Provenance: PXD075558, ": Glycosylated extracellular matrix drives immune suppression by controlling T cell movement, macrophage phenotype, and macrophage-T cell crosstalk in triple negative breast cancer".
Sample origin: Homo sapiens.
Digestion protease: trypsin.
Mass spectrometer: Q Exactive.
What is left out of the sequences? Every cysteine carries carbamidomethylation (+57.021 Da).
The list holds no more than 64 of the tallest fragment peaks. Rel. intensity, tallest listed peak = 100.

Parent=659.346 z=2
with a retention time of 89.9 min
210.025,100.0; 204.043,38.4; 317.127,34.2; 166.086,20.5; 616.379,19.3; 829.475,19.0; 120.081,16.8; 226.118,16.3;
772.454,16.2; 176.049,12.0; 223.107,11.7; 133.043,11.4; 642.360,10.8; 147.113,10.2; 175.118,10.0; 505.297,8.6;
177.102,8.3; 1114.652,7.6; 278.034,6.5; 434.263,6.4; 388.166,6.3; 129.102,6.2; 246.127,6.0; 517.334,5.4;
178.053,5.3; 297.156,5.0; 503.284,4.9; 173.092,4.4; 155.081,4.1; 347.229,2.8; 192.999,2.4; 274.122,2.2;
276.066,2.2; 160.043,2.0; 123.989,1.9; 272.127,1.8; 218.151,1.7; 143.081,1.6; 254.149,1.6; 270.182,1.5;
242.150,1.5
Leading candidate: [+43.0058]-CLATGPGIASTVK
Certainty: 90%
Calculated mass: 1316.6758 Da | Share of listed intensity explained: 40% | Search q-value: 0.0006 | Source protein: Filamin-B (FLNB, O75369) | Protein positions: 1617-1629 | Taxon: Homo sapiens | Neutral mass: 1316.677 Da
Peak annotations: [(147.113, "y_1"), (347.229, "y_3"), (434.263, "y_4"), (505.297, "y_5"), (772.454, "y_8"), (829.475, "y_9"), (1114.652, "y_12"), (204.043, "b_1"), (317.127, "b_2"), (388.166, "b_3"), (129.102, "y_1-H2O"), (176.049, "a_1"), (242.150, "int(GIA)"), (133.043, "Imm-C(cam)")]